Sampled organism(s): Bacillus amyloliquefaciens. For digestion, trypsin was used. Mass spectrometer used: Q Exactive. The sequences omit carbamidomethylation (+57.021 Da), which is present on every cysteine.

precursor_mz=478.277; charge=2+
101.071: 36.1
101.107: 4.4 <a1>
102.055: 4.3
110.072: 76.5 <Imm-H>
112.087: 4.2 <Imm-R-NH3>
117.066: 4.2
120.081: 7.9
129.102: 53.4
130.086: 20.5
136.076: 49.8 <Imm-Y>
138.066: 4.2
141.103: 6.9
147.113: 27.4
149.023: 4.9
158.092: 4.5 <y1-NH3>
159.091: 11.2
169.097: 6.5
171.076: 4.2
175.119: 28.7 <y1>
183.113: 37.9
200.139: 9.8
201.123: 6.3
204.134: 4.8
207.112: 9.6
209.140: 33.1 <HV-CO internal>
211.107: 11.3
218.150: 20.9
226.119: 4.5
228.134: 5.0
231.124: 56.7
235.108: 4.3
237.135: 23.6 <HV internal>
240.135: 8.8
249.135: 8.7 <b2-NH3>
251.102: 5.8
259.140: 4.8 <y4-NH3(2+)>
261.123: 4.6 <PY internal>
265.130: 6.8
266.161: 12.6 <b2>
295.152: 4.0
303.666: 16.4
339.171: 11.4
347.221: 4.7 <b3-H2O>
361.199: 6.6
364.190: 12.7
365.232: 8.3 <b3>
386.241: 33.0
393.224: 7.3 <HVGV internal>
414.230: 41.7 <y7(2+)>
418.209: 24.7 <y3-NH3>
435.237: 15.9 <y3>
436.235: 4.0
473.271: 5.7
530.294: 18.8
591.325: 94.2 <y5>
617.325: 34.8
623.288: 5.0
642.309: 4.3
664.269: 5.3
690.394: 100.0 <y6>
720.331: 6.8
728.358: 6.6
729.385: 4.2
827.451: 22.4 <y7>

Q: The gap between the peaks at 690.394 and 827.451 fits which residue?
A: Gap: 137.057 | Match: histidine (H) | Residue mass: 137.059

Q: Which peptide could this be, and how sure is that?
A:
#1 KHVGVPYR (99%)